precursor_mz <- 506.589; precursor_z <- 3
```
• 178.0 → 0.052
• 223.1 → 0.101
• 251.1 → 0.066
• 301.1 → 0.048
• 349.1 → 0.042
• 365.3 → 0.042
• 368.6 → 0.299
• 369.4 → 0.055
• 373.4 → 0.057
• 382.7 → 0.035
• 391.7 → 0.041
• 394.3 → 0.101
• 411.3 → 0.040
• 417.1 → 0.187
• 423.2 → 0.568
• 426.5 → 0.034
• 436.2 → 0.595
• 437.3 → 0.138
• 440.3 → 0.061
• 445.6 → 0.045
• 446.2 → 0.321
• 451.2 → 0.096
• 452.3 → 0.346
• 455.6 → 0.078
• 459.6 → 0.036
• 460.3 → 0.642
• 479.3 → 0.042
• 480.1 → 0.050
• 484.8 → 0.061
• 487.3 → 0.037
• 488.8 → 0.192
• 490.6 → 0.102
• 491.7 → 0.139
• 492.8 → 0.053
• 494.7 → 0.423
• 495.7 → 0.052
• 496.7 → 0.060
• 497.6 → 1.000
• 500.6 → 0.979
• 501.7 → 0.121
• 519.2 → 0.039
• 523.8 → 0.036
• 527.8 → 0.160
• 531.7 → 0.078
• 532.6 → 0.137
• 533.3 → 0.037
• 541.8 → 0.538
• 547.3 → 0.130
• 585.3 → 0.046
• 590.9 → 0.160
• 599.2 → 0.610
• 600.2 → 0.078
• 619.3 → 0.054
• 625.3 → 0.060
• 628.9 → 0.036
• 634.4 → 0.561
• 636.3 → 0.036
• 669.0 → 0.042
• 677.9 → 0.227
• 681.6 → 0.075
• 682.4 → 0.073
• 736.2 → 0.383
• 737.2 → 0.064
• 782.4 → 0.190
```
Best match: YSSSK(tmt)HYSSSR
Conf.: 0.99
Modified residues: a TMT 6/10/11-plex tag on K5 | Molecular formula: C62[13C]4H101N18[15N]O22 | Calculated mass: 1516.7473 Da | Explained intensity: 62% | Species: Homo sapiens | Precursor neutral mass: 1516.745 Da | Stretches of unproven order: S10-R11
What each peak is:
349.1	y(3)
436.2	y(4)
599.2	y(5)
736.2	y(6)
368.6	y(6)^2
547.3	y(7)^2
590.9	y(8)^2
394.3	y(8)^3
634.4	y(9)^2
423.2	y(9)^3
677.9	y(10)^2
452.3	y(10)^3
251.1	b(2)
782.4	b(5)
391.7	b(5)^2
460.3	b(6)^2
541.8	b(7)^2
585.3	b(8)^2
628.9	b(9)^2
451.2	b(6)-18^2
223.1	a(2)
500.6	parent-18^3
437.3	y(4) 13C
600.2	y(5) 13C
737.2	y(6) 13C

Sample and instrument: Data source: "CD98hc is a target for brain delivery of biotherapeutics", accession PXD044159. Sample species: Homo sapiens. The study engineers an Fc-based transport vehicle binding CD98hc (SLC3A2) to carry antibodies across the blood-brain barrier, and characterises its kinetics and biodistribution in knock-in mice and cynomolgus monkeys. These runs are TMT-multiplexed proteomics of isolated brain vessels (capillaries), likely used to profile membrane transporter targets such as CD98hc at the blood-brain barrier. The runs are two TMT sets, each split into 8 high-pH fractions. Protease: trypsin. Measured on Orbitrap Fusion (CID). Fragment masses are of low resolution, good to about 0.5 m/z.